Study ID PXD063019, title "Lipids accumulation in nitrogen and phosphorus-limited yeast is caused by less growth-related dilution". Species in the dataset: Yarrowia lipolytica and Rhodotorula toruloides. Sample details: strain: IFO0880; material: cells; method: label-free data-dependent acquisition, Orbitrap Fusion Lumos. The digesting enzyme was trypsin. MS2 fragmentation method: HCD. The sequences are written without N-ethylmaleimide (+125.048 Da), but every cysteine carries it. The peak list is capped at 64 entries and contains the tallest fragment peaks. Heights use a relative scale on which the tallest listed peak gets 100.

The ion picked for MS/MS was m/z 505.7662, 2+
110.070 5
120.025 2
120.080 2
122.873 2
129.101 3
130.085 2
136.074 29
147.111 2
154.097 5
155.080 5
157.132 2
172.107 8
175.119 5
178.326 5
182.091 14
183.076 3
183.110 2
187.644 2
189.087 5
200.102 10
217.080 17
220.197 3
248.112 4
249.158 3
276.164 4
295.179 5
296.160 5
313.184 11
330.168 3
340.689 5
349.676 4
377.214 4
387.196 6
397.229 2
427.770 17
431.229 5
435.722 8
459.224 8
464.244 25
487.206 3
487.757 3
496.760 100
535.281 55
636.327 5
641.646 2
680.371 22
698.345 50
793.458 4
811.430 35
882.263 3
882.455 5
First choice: QALYASTTR [firm]
Modifications: none
Formula: C43H71N13O15
Theoretical neutral mass: 1009.5193 Da
Mass error: -1.4 ppm
Bond coverage: 8 of 8
Cleavage: one end was not made by the enzyme
Order not fixed by the main ion series: none
Annotated peaks:
110.070 5 ?
120.025 2 ?
120.080 2 ?
122.873 2 ?
129.101 3 ?
130.085 2 ?
136.074 29 imm. Y
147.111 2 ?
154.097 5 ?
155.080 5 ?
157.132 2 ?
172.107 8 a2
175.119 5 y1
178.326 5 ?
182.091 14 b2-H2O
183.076 3 b2-NH3
183.110 2 ?
187.644 2 ?
189.087 5 internal-ST
200.102 10 b2
217.080 17 ?
220.197 3 ?
248.112 4 ?
249.158 3 ?
276.164 4 y2
295.179 5 b3-H2O
296.160 5 b3-NH3
313.184 11 b3
330.168 3 ?
340.689 5 ?
349.676 4 y6²⁺
377.214 4 y3
387.196 6 ?
397.229 2 ?
427.770 17 ?
431.229 5 ?
435.722 8 ?
459.224 8 b4-NH3
464.244 25 y4
487.206 3 ?
487.757 3 ?
496.760 100 precursor-H2O²⁺
535.281 55 y5
636.327 5 ?
641.646 2 ?
680.371 22 ?
698.345 50 y6
793.458 4 ?
811.430 35 y7
882.263 3 ?
882.455 5 y8